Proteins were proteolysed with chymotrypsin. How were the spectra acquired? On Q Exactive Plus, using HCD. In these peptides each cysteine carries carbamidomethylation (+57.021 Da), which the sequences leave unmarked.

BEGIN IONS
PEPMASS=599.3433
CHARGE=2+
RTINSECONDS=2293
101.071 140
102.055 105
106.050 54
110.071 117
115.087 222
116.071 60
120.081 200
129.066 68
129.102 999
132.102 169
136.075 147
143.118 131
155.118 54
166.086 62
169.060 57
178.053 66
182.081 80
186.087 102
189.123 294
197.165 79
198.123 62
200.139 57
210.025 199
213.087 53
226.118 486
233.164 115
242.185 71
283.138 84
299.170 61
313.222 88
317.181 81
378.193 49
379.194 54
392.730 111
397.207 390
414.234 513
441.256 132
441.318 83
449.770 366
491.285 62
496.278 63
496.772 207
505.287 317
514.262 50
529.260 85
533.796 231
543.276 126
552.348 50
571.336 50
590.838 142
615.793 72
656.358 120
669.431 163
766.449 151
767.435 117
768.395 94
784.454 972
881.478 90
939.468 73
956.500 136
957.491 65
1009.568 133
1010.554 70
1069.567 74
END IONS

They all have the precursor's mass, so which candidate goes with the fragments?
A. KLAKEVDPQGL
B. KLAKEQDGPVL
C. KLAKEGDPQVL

A, KLAKEVDPQGL.

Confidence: 0.99
Assigned peaks:
mz,ion
132.102,y1
189.123,y2
317.181,y3
414.234,y4
529.260,y5
956.500,y9
242.185,b2
313.222,b3
441.318,b4
669.431,b6
784.454,b7
392.730,b7²⁺
441.256,b8²⁺
1009.568,b9
505.287,b9²⁺
533.796,b10²⁺
299.170,y3-H2O
397.207,y4-NH3
939.468,y9-NH3
552.348,b5-H2O
766.449,b7-H2O
496.278,b9-H2O²⁺
496.772,b9-NH3²⁺
186.087,internal QG
198.123,internal PQ-CO
200.139,internal AK
213.087,internal DP
226.118,internal PQ
283.138,internal PQG
101.071,immonium Q
102.055,immonium E